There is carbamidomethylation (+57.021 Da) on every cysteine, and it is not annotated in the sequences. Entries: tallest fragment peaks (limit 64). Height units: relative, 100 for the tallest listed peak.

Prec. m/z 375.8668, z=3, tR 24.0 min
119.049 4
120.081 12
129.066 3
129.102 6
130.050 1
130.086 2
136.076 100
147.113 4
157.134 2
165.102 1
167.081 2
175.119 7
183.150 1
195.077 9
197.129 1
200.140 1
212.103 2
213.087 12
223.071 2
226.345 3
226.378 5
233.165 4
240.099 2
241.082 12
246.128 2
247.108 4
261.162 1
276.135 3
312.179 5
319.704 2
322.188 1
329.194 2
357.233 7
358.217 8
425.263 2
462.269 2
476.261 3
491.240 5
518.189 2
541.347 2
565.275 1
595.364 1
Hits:
#1 CLEQGLIHR 0.50
Observed mass: 1124.579 Da
Labelled peaks:
175.119: y1
246.128: a2
261.162: y4-NH3++
312.179: y2
425.263: y3
595.364: y5

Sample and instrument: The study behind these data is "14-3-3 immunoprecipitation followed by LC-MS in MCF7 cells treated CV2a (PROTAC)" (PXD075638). This one is from Homo sapiens. Sample conditions: strain: MCF7; material: cells; extract: pan-14-3-3 immunoprecipitation. Digestion enzyme: trypsin. Note that the data were acquired on Orbitrap Exploris 480 with HCD fragmentation.